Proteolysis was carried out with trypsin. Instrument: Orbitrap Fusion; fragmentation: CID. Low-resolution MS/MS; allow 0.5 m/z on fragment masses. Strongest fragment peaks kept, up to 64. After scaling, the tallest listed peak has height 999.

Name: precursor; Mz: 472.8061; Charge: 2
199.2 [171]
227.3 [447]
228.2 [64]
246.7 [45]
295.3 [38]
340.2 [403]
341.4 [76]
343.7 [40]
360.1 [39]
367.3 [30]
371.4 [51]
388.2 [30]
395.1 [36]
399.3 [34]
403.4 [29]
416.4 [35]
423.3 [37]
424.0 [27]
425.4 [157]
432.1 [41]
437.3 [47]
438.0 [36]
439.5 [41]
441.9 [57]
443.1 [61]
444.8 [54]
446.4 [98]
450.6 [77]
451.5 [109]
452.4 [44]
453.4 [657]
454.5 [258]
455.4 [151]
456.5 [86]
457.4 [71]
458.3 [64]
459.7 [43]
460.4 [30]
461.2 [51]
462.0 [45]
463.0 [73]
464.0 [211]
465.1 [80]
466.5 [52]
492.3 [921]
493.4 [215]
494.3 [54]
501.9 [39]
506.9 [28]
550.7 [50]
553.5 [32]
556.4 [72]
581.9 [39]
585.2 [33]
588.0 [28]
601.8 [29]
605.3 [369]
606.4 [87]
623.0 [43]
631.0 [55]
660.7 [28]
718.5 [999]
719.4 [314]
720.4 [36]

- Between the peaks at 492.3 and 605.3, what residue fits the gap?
  The difference is 113.0, which corresponds to leucine or isoleucine (L/I), residue mass 113.1.

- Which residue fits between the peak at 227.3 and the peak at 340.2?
  Delta = 112.9; match: leucine or isoleucine (L/I) (residue mass 113.1).

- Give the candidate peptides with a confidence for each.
  LLLLPGYR
Posterior probability: 0.99
Alternatives: none

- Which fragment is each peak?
  199.2 → a2
227.3 → b2
340.2 → b3
453.4 → b4
454.5 → b4 iso1
464.0 → precursor-H2O(2+)
492.3 → y4
493.4 → y4 iso1
605.3 → y5
606.4 → y5 iso1
718.5 → y6
719.4 → y6 iso1

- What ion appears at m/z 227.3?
  It is b2 at m/z 227.3: the first 2 residues (LL), charge 1+.

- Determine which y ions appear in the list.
  y4, y5 and y6.

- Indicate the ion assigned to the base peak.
  The ion observed at m/z 718.5 is y6. It represents the last 6 residues (LLPGYR), charge 1+.